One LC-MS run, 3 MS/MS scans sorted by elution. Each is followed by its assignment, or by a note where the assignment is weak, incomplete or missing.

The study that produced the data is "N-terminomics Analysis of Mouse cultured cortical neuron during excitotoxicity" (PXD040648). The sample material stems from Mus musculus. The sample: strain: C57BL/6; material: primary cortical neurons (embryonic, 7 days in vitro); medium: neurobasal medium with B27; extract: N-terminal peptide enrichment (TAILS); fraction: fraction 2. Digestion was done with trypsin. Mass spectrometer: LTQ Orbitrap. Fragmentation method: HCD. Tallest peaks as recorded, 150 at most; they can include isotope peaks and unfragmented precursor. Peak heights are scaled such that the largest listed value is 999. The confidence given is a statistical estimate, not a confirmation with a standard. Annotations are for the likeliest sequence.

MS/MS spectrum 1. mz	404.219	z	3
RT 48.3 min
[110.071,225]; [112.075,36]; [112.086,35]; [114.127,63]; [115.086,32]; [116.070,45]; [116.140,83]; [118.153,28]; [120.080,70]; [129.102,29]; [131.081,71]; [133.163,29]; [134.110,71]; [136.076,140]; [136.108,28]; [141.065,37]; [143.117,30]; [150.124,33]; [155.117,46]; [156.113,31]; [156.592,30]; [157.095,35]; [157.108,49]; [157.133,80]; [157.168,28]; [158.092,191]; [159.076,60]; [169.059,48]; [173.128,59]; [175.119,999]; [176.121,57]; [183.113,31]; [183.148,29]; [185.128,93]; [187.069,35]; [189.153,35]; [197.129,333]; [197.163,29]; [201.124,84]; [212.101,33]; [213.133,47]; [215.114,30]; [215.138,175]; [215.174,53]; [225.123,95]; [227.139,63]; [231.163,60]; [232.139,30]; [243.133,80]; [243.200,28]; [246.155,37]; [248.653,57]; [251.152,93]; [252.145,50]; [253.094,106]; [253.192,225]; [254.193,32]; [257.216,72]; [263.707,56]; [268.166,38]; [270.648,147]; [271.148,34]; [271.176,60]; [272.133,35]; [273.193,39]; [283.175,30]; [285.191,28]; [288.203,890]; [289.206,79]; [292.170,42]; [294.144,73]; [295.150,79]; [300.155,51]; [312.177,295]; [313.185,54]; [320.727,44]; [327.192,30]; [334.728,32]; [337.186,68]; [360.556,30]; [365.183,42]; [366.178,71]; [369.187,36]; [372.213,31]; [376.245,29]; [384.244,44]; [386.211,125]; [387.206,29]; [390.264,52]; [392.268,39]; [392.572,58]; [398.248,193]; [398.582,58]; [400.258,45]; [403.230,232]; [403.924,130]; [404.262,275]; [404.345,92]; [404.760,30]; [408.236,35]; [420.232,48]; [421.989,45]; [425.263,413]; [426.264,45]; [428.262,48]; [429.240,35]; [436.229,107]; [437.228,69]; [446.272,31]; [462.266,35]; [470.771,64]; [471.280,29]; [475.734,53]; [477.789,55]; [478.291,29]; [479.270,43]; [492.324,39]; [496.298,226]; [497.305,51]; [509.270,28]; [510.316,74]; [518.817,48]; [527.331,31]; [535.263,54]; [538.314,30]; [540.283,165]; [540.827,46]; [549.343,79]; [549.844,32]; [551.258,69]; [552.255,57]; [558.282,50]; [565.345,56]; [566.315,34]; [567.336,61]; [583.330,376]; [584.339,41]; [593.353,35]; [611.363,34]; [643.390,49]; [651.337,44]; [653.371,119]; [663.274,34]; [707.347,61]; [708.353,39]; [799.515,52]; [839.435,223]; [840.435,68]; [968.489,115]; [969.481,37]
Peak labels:
175.119,y1
288.203,y2
540.283,y4
270.648,y4 2+
653.371,y5
327.192,y5 2+
839.435,y7
968.489,y8
372.213,b3
429.240,b4
558.282,b5
157.108,y1-H2O
158.092,y1-NH3
271.176,y2-NH3
386.211,y3-NH3
475.734,y8-H2O 2+
215.174,a2
300.155,int. LEG
366.178,int. LHD
110.071,immonium H
112.086,immonium R-NH3
176.121,y1 M+1
271.148,y4 2+ M+1
289.206,y2 M+1
840.435,y7 M+1
Best match: (me2)-TLEGELHDLR (more likely than not) or (me2)-TLEGELDHLR (less likely)
Neutral mass: 1209.635 Da

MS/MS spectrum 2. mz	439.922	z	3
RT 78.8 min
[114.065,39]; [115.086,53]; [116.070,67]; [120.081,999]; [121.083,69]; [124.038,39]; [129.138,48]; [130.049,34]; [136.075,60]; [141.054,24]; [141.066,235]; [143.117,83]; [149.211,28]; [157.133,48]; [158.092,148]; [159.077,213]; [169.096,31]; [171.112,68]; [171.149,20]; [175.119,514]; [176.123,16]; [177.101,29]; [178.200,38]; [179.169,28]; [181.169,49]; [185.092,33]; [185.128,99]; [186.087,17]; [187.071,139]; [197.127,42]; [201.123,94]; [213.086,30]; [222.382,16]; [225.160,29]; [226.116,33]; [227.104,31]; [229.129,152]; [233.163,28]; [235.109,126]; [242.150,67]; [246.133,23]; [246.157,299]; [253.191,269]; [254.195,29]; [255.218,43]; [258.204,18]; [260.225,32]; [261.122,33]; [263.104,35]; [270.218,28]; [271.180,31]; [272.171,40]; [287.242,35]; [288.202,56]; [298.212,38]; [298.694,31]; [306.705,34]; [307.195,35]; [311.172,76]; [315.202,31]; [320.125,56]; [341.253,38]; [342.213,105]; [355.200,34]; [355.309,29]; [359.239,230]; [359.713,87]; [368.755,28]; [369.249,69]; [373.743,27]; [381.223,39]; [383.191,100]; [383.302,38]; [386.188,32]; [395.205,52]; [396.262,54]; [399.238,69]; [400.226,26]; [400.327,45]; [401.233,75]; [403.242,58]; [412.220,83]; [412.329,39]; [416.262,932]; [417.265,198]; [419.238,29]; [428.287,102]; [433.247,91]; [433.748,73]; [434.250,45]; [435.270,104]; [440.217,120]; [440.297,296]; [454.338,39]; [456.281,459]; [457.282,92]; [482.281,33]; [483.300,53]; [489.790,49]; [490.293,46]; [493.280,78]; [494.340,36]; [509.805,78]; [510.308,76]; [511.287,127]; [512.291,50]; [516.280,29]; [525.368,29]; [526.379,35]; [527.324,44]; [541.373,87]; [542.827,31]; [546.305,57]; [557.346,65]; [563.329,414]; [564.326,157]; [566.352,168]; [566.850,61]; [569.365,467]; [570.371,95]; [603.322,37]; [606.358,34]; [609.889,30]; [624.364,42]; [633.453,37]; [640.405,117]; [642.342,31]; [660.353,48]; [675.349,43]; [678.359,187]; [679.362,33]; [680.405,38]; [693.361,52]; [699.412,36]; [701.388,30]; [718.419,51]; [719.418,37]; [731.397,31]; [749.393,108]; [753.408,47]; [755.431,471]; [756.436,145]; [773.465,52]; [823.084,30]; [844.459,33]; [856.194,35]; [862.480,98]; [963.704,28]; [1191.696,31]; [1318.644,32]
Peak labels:
175.119,y1
246.157,y2
359.239,y3
416.262,y4
563.329,y5
678.359,y6
749.393,y7
862.480,y8
509.805,y9 2+
566.352,y10 2+
187.071,b2
456.281,b4
569.365,b5
640.405,b6
755.431,b7
158.092,y1-NH3
229.129,y2-NH3
342.213,y3-NH3
399.238,y4-NH3
546.305,y5-NH3
660.353,y6-H2O
844.459,y8-H2O
557.346,y10-H2O 2+
159.077,a2
428.287,a4
541.373,a5
143.117,int. GL-CO
157.133,int. LA-CO
171.112,int. GL
185.128,int. LA
235.109,int. DF-CO
242.150,int. GLA
263.104,int. DF
270.218,int. LK(me2)
320.125,int. DFG
341.253,int. K(me2)LA
383.302,int. LK(me2)L
454.338,int. LK(me2)LA
120.081,immonium F
121.083,immonium F M+1
176.123,y1 M+1
417.265,y4 M+1
457.282,b4 M+1
510.308,y9 2+ M+1
566.850,y10 2+ M+1
570.371,b5 M+1
679.362,y6 M+1
756.436,b7 M+1
Best match: GELK(me2)LADFGLAR (highly likely)
Modifications: dimethylation on K4 | Chemical formula: C60H100N16O17 | Neutral mass: 1316.744 Da

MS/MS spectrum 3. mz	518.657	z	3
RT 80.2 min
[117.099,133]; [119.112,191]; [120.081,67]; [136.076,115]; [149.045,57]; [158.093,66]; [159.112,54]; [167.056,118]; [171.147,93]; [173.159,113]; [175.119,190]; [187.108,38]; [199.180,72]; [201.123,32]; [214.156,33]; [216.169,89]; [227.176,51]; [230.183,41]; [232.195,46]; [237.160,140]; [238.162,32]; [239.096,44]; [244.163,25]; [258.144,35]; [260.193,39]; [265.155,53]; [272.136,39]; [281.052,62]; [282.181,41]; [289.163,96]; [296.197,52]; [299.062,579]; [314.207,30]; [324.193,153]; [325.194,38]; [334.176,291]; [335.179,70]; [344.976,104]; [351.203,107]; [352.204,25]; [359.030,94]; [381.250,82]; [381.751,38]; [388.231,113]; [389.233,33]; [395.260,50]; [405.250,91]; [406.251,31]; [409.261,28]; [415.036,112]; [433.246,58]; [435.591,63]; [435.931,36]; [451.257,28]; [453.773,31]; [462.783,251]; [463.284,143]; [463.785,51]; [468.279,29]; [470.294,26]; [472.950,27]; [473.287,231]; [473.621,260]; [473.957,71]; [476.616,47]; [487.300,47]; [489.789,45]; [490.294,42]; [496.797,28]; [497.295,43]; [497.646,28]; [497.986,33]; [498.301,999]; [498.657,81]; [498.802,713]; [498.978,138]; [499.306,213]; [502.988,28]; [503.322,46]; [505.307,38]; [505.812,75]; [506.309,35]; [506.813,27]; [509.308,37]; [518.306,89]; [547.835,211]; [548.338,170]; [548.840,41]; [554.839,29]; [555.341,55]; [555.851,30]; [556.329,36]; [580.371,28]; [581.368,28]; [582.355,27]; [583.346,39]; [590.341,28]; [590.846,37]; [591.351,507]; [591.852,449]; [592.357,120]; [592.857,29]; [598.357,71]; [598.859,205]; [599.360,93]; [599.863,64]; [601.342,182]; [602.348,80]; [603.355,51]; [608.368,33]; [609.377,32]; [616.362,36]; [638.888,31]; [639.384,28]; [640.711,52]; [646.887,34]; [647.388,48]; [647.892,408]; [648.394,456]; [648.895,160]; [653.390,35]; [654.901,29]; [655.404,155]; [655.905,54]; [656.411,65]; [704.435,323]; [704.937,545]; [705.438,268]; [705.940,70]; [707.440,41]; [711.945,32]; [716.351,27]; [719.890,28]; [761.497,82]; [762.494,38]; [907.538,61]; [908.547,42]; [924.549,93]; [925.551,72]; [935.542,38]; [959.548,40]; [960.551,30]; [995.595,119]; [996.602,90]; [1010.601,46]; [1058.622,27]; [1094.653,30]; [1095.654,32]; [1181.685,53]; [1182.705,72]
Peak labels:
175.119,y1
289.163,y3
388.231,y4
487.300,y5
601.342,y6
761.497,y7
381.250,y7 2+
924.549,y8
462.783,y8 2+
995.595,y9
498.301,y9 2+
1094.653,y10
547.835,y10 2+
1181.685,y11
591.351,y11 2+
647.892,y12 2+
704.435,y13 2+
260.193,b2
158.093,y1-NH3
272.136,y3-NH3
907.538,y8-NH3
489.789,y9-NH3 2+
638.888,y12-H2O 2+
119.112,a1
232.195,a2
159.112,int. SV-CO
187.108,int. SV
199.180,int. LL-CO
201.123,int. LS
227.176,int. LL
258.144,int. SVA
296.197,int. LLS-H2O
314.207,int. LLS
334.176,int. VAY
395.260,int. AYK(me2+4)
136.076,immonium Y
335.179,int. VAY M+1
381.751,y7 2+ M+1
389.233,y4 M+1
463.284,y8 2+ M+1
463.785,y8 2+ M+2
490.294,y9-NH3 2+ M+1
498.802,y9 2+ M+1
499.306,y9 2+ M+2
548.338,y10 2+ M+1
548.840,y10 2+ M+2
591.852,y11 2+ M+1
592.357,y11 2+ M+2
592.857,y11 2+ M+3
602.348,y6 M+1
603.355,y6 M+2
639.384,y12-H2O 2+ M+1
648.394,y12 2+ M+1
648.895,y12 2+ M+2
704.937,y13 2+ M+1
705.438,y13 2+ M+2
705.940,y13 2+ M+3
762.494,y7 M+1
908.547,y8-NH3 M+1
925.551,y8 M+1
996.602,y9 M+1
1095.654,y10 M+1
Best match: (me2+4)-NLLSVAYK(me2+4)NVVGGR (highly likely)
Modifications: a deuterated dimethyl label on the N-terminus and a deuterated dimethyl label on K8 | Chemical formula: C70H112[2H]8N20O19 | Neutral mass: 1552.949 Da